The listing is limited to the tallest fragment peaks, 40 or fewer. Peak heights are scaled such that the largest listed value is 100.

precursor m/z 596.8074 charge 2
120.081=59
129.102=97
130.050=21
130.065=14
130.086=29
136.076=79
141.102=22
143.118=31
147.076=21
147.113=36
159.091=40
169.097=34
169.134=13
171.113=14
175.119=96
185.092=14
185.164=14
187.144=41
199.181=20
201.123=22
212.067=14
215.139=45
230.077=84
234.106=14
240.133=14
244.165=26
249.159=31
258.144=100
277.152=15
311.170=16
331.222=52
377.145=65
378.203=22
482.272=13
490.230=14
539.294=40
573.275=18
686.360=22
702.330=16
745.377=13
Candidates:
- DNFIISGDRR | confident, 99%
Mods: none
Monoisotopic mass: 1191.5996 Da
Precursor mass error: +0.5 ppm
Share of listed intensity explained: 44%
Backbone bonds with an ion: 6 of 9
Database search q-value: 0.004
Protein: Calnexin (Canx, P35564)
Residues: 437-446
Protein's organism: Mus musculus
Neutral mass: 1191.600 Da
Specificity: one end was not made by the enzyme
Annotation: immonium F 120.081; y(1)+ 175.119; b(2)-H2O+ 212.067; b(2)+ 230.077; internal ISG-H2O 240.133; internal ISG 258.144; y(2)+ 331.222; b(3)+ 377.145; y(8)++ 482.272; b(4)+ 490.230; y(9)++ 539.294; y(5)-NH3+ 573.275; y(6)-NH3+ 686.360

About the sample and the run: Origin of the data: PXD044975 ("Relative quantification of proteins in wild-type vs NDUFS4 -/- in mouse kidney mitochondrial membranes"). Organism of origin: Mus musculus. Sample conditions: material: kidney mitochondrial membranes; genotype: wild type; health: healthy; time: age 4-5 weeks. The digest was prepared with trypsin. Spectra were recorded on Q Exactive HF using HCD fragmentation.